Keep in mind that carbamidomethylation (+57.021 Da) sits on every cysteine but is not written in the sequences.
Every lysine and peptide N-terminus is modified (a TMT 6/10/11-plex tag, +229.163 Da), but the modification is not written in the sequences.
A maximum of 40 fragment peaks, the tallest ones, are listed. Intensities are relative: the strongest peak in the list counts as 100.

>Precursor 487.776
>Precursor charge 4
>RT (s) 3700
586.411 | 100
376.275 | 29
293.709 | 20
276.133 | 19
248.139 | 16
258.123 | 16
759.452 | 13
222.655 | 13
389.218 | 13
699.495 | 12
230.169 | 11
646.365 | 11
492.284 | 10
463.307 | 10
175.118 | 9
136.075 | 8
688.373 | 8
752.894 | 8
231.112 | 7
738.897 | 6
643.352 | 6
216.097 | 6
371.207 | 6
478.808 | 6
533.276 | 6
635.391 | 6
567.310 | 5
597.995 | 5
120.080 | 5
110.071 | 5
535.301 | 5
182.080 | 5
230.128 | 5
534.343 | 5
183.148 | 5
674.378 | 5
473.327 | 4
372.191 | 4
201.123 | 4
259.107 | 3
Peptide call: DTSLYRPALEELRR (confidence 0.99)
Modifications: only the fixed ones | Calculated monoisotopic mass: 1947.0741 Da | Matched intensity: 23% | Bonds covered: 8 of 13 | Protein: 26S proteasome non-ATPase regulatory subunit 2 (PSMD2, A0ABI7YNY0) | Residues: 67-80 | Organism: Felis catus | Measured neutral mass: 1947.075 Da
Fragment assignments: 136.075 imm(Y), 175.118 y1+, 222.655 y3++, 230.169 cleaved tag, 492.284 y8++, 533.276 b3+, 535.301 y13+++, 567.310 b8++, 643.352 y10-NH3++, 646.365 b4+, 688.373 b10++, 752.894 b11++

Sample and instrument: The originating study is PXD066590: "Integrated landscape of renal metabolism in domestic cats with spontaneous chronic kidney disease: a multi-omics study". The biological source of the sample is Felis catus. Experimental condition: material: kidney cortex. Protein digestion was performed with trypsin. Measurements were performed with Orbitrap Fusion Lumos as the instrument.